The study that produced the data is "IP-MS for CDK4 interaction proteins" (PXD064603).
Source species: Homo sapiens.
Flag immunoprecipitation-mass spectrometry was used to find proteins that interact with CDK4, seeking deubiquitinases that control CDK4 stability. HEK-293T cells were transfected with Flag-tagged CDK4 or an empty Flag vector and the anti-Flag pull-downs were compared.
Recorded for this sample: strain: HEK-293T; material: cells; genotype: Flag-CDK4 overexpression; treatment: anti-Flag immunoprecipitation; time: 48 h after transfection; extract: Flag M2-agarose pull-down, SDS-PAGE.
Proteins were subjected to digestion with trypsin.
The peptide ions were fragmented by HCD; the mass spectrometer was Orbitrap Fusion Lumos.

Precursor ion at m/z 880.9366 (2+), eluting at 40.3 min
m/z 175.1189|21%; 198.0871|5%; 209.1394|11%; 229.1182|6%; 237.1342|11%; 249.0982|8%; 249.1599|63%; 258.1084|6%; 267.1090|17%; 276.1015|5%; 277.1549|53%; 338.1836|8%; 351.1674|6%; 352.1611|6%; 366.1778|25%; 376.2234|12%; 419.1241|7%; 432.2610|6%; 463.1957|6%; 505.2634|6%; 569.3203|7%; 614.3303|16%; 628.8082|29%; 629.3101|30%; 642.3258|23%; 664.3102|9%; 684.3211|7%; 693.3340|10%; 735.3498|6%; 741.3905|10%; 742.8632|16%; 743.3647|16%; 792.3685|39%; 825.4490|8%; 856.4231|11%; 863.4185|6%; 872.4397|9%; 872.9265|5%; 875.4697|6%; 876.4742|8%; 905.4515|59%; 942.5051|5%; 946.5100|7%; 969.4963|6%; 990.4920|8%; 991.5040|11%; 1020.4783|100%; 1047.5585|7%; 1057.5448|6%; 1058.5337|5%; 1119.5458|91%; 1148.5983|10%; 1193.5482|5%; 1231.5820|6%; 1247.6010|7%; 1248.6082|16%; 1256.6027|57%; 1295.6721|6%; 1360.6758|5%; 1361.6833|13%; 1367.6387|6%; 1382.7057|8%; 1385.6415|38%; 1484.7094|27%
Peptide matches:
  YIVEHVDLGAYYYR (confidence 0.99)
Theoretical neutral mass: 1759.8570 Da | Mass error: +1.0 ppm | Bonds covered: 11 of 13 | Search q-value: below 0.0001 | Species: Homo sapiens | Order not fixed by the main ion series: Y1-I2
Annotated peaks: y1 at 175.12; int(HV-CO) at 209.14; int(VE) at 229.12; int(HV) at 237.13; int(EH-H2O) at 249.10; a2 at 249.16; int(EH) at 267.11; b2 at 277.15; y2 at 338.18; int(HVD) at 352.16; int(VEH) at 366.18; b3 at 376.22; b4 at 505.26; a5 at 614.33; y10(2+) at 628.81; y10(2+) iso1 at 629.31; b5 at 642.33; y4 at 664.31; y11-H2O(2+) at 684.32; y11(2+) at 693.33; y5 at 735.35; b6 at 741.39; y12(2+) at 742.86; y12(2+) iso1 at 743.36; y6 at 792.37; b7 at 856.42; y7 at 905.45; b8 at 969.50; y8 at 1020.48; y9 at 1119.55; y10 at 1256.60; y11-H2O at 1367.64; y11 at 1385.64; y12 at 1484.71